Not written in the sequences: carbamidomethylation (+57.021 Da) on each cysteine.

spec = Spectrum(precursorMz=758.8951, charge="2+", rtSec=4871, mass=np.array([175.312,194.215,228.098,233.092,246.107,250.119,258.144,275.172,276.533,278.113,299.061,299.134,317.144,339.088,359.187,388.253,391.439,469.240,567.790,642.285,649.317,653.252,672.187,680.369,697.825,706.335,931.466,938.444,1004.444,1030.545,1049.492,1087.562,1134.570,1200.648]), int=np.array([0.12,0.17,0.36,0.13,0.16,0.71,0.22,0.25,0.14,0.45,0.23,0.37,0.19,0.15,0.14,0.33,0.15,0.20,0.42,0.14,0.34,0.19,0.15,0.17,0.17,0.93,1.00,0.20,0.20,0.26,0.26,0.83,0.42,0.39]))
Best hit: ASSALGVGEEEVIQK (prob. 99%)
Modified residues: none
Formula: C64H109N17O25
Explained intensity: 43%
Bond coverage: 7 of 14
Precursor neutral mass: 1515.776 Da
Stretches of unproven order: A1-S3, G8-V12, Q14-K15
Fragment ions: 931.466 (y8); 1087.562 (y10); 1200.648 (y11); 299.134 (b4-H2O); 228.098 (b3-H2O); 388.253 (y3); 1030.545 (y9); 275.172 (y2); 258.144 (y2-NH3); 469.240 (b6-H2O); 317.144 (b4); 246.107 (b3)

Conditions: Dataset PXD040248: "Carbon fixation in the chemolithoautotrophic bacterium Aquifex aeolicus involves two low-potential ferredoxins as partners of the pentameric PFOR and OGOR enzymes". Sample organism: Aquifex aeolicus. The sample: strain: VF5; material: cells; medium: SME mineral medium with H2/CO2 and thiosulfate; time: late exponential phase; extract: soluble fraction. The peptides result from digestion with trypsin. Acquired on Q Exactive with HCD.